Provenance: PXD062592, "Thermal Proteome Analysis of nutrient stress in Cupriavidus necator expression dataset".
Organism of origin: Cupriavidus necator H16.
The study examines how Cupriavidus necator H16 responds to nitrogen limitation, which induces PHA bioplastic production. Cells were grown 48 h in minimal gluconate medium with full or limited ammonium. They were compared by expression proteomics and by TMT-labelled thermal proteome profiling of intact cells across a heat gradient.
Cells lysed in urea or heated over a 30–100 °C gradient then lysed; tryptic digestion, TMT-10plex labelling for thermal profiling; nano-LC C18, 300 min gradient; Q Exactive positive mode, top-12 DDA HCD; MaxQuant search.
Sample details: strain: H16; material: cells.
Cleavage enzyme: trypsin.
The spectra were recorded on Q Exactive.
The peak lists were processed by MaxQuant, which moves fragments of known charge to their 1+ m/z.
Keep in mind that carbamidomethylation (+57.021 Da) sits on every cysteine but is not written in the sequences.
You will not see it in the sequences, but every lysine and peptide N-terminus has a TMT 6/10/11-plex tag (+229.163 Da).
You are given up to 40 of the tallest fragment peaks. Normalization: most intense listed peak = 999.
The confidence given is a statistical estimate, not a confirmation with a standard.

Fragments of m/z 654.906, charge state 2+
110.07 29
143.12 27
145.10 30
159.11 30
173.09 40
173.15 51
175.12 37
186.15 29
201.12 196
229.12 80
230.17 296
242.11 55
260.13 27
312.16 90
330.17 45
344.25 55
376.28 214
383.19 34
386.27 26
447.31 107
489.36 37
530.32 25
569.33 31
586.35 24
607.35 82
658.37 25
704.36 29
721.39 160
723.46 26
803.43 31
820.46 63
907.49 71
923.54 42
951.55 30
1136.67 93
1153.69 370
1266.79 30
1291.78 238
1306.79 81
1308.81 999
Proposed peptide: RAEAYLK
Match probability: 0.90
Calculated mass: 1307.7967 Da
Backbone bonds with an ion: 4 of 6
Observed mass: 1307.797 Da
Fragment annotation:
- 1308.81: p
- 230.17: tag ion
- 376.28: y1
- 820.46: b5
- 923.54: y6
- 489.36: y2
- 803.43: b5-NH3
- 569.33: b3-NH3
- 723.46: y4
- 386.27: b1
- 586.35: b3